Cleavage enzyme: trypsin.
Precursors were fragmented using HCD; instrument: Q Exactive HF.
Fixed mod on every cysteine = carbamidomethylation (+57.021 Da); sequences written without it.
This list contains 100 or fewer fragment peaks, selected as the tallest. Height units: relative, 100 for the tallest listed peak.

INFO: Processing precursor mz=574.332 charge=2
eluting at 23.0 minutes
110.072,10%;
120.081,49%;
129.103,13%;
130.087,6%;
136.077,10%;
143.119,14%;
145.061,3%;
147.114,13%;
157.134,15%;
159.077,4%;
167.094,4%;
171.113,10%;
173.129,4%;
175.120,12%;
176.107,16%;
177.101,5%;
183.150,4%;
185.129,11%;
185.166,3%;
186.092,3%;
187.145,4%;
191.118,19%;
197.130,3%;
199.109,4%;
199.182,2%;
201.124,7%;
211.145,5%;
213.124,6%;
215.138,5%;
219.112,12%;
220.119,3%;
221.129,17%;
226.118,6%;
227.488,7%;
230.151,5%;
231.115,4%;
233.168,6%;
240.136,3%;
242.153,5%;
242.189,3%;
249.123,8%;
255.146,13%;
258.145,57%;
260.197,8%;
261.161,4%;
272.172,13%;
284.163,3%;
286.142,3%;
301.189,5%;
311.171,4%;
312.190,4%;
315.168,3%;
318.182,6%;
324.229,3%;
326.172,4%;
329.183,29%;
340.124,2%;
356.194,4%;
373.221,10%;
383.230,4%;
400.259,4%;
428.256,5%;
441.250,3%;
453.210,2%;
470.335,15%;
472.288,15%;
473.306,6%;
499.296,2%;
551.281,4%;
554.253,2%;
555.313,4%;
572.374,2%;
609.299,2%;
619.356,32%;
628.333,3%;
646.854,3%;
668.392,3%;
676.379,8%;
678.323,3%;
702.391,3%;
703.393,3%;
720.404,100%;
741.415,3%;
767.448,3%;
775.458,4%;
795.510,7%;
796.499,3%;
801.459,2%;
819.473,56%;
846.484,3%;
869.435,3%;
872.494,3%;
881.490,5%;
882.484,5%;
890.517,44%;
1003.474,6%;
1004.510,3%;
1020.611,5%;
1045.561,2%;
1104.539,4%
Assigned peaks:
y1+: 175.120
y2+: 272.172
y3+: 373.221
y4+: 472.288
y5+: 619.356
y6+: 720.404
y7+: 819.473
y8+: 890.517
b2+: 145.061
b3+: 258.145
b4+: 329.183
b5+: 428.256
b7+: 676.379
y2-NH3+: 255.146
y3-NH3+: 356.194
y6-H2O+: 702.391
y7-H2O+: 801.459
y8-H2O+: 872.494
b3-H2O+: 240.136
b4-H2O+: 311.171
a3+: 230.151
a4+: 301.189
a5+: 400.259
internal GL-CO: 143.119
internal LA-CO: 157.134
internal GL: 171.113
internal VT-CO: 173.129
internal LA: 185.129
internal TP: 199.109
internal VT: 201.124
internal TF-CO: 221.129
internal TF-H2O: 231.115
internal GLA: 242.153
internal TF: 249.123
immonium F: 120.081
Best match: SGLAVTFVTPR - fairly high
Modifications: none; Chemical formula: C52H86N14O15; Calculated monoisotopic mass: 1146.6397 Da; Share of listed intensity explained: 64%; Cleavages seen: 9 of 10; Neutral mass: 1146.649 Da; Residues the ladder does not order: S1-G2